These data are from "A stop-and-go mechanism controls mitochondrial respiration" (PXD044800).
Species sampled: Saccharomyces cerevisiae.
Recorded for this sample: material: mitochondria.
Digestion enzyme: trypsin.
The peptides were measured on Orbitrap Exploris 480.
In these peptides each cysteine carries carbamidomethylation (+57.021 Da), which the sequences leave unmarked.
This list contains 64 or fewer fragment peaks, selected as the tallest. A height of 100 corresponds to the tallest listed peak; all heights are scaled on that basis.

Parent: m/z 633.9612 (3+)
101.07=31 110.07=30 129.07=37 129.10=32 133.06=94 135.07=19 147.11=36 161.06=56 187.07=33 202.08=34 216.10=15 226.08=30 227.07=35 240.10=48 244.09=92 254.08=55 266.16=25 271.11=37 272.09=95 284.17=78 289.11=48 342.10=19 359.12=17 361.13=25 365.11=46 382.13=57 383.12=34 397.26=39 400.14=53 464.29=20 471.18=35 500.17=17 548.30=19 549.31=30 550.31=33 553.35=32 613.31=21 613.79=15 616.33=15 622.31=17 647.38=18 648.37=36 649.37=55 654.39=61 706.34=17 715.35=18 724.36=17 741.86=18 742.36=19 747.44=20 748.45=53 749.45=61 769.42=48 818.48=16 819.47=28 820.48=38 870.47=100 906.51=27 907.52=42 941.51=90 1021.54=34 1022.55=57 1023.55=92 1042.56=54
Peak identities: immonium Q at 101.07; immonium H at 110.07; int AG at 129.07; y1-H2O+ at 129.10; y1+ at 147.11; int GE at 187.07; int SN at 202.08; int NT at 216.10; a2+ at 244.09; b2-H2O+ at 254.08; y2-H2O+ at 266.16; b2+ at 272.09; y2+ at 284.17; b3-H2O+ at 382.13; b3-NH3+ at 383.12; y3+ at 397.26; b3+ at 400.14; b4+ at 471.18; y5+ at 553.35; y12-H2O++ at 613.31; y12++ at 622.31; y6+ at 654.39; y14-H2O++ at 706.34; y14++ at 715.35; y15-H2O++ at 741.86; y15-NH3++ at 742.36; y7+ at 769.42; y8+ at 870.47; y9+ at 941.51; y10+ at 1042.56
Match: [+27.9949]-DQQAGESNTATDTGVIHK
How sure: moderate
Runners-up: n/a
Neutral mass: 1898.862 Da